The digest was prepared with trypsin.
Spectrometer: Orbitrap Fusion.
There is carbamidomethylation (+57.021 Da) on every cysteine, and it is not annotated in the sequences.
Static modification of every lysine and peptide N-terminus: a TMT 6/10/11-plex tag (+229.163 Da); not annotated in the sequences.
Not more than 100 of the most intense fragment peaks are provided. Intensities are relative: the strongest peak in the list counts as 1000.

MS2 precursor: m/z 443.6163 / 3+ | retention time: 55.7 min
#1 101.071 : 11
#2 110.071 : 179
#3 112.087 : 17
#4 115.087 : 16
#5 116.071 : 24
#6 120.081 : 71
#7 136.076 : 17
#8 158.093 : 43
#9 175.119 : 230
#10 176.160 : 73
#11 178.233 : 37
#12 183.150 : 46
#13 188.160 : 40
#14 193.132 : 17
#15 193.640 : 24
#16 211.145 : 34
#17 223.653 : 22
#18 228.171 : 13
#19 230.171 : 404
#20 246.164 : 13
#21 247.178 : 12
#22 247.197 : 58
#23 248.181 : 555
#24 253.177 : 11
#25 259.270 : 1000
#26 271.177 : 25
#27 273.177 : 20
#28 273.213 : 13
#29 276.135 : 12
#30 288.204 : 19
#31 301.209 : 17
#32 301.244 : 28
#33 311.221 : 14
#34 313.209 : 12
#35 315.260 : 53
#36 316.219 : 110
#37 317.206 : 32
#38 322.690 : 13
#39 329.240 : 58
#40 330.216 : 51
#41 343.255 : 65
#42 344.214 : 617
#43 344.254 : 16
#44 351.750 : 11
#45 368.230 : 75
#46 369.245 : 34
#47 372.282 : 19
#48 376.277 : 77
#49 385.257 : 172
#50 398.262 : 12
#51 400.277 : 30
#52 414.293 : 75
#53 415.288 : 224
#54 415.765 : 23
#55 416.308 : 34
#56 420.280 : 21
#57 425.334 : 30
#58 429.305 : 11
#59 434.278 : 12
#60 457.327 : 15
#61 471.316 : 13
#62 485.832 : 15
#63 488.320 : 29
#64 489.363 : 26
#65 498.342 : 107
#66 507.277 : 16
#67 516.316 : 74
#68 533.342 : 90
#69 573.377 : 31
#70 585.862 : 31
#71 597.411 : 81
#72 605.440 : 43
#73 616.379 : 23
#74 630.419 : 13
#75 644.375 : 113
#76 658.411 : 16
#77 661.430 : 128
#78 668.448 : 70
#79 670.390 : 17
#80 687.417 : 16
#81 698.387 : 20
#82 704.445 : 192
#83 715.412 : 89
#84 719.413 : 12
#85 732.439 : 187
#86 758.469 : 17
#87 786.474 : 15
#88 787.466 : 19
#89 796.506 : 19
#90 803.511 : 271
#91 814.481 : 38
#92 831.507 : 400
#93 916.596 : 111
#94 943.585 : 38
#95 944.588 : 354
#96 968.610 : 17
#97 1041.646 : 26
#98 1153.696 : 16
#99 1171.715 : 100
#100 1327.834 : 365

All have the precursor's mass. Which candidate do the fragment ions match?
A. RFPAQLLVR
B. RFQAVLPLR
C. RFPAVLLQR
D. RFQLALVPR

Choice B (RFQAVLPLR).

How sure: confident
Assignments: imm. Q at 101.071, imm. R-NH3 at 112.087, imm. F at 120.081, y1-NH3 at 158.093, y1 at 175.119, y3++ at 193.132, b1++ at 193.640, cleaved tag at 230.171, y2-NH3 at 271.177, y2 at 288.204, b3-NH3++ at 322.690, y3-NH3 at 368.230, y3 at 385.257, y4 at 498.342, b2-NH3 at 516.316, b2 at 533.342, y5 at 597.411, b3-NH3 at 644.375, y6 at 668.448, a4 at 704.445, b4-NH3 at 715.412, b4 at 732.439, y7 at 796.506, a5 at 803.511, b5-NH3 at 814.481, b5 at 831.507, a6 at 916.596, b6 at 944.588, b7 at 1041.646